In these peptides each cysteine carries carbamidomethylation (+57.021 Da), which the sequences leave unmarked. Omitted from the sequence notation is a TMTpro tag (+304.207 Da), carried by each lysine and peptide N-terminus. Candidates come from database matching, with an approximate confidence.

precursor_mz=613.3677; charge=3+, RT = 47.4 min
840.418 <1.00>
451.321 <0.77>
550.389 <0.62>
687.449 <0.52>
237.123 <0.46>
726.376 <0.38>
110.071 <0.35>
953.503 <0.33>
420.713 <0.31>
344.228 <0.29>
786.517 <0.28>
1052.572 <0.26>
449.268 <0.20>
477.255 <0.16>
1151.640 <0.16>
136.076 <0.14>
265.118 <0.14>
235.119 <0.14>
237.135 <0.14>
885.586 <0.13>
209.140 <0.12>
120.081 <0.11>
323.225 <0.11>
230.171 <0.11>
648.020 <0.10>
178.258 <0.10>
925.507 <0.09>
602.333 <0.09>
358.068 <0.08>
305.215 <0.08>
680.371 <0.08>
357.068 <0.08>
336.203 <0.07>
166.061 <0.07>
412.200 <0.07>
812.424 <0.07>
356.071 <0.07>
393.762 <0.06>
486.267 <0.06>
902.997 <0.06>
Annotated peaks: Imm-H at 110.071, Imm-Y at 136.076, int(VH-CO) at 209.140, int(VH) at 237.135, cleaved tag at 305.215, int(VVH) at 336.203, y3++ at 344.228, y4++ at 393.762, b2 at 449.268, y1 at 451.321, y2 at 550.389, y3 at 687.449, b4 at 726.376, y4 at 786.517, a5 at 812.424, b5 at 840.418, y5 at 885.586, a6 at 925.507, b6 at 953.503, b7 at 1052.572, b8 at 1151.640
Candidates:
1) GSYNNIVVHVK, probability 0.99
Molecular formula: C71[13C]14H138N18[15N]4O22
Calculated monoisotopic mass: 1837.0707 Da
Bond coverage: 8 of 10
Source protein: Laminin subunit alpha-2 (Lama2, Q60675)
Position in protein: 2161-2171
Organism: Mus musculus
Neutral mass: 1837.081 Da
Order not fixed by the main ion series: G1-S2, Y3-N4

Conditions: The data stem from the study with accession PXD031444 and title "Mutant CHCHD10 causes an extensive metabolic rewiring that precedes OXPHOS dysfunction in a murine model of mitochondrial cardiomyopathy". The origin of the sample is Mus musculus. The peptides result from digestion with trypsin. Note that the data were acquired on Orbitrap Fusion Lumos with HCD fragmentation.